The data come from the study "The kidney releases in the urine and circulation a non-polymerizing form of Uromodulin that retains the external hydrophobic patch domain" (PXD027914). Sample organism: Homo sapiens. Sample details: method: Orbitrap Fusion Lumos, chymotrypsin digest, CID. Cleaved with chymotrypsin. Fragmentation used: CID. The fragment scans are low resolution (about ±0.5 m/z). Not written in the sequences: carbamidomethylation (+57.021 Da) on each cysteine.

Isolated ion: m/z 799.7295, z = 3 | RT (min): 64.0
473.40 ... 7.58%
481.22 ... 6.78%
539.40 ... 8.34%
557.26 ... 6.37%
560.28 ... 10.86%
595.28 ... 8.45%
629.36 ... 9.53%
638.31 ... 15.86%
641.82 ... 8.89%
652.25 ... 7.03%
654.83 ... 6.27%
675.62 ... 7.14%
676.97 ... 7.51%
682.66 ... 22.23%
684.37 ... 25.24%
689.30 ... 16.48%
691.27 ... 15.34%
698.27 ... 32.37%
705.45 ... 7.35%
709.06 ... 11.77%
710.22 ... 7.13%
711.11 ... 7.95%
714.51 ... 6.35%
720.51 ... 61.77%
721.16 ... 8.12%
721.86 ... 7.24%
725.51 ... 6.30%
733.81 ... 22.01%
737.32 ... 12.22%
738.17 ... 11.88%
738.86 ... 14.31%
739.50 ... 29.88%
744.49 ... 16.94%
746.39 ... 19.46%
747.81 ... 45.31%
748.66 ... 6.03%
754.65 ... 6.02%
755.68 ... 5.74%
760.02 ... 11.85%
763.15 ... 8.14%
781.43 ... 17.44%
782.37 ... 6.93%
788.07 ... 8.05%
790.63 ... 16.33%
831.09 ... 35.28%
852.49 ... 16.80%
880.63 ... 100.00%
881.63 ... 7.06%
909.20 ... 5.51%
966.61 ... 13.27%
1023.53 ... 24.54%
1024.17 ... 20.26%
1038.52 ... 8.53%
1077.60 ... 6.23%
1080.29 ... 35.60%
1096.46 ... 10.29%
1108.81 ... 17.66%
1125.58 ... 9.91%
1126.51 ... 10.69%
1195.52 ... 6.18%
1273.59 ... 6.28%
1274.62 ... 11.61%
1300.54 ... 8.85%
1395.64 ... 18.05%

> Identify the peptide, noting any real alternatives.
SHREPPLELKDTDAAVGDNIGY (99%)

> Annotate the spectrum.
638.31 (y(6)); 720.51 (b(20)^3); 737.32 (y(7)); 739.50 (b(21)^3); 760.02 (b(13)^2); 831.09 (b(15)^2); 880.63 (b(16)^2); 909.20 (b(17)^2); 966.61 (b(18)^2); 1023.53 (b(19)^2); 1080.29 (b(20)^2); 1108.81 (b(21)^2)

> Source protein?
Actin-related protein 2/3 complex subunit 2 (ARPC2, O15144), residues 201 to 222.

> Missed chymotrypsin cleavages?
The sequence shows 2: after L7 and L9.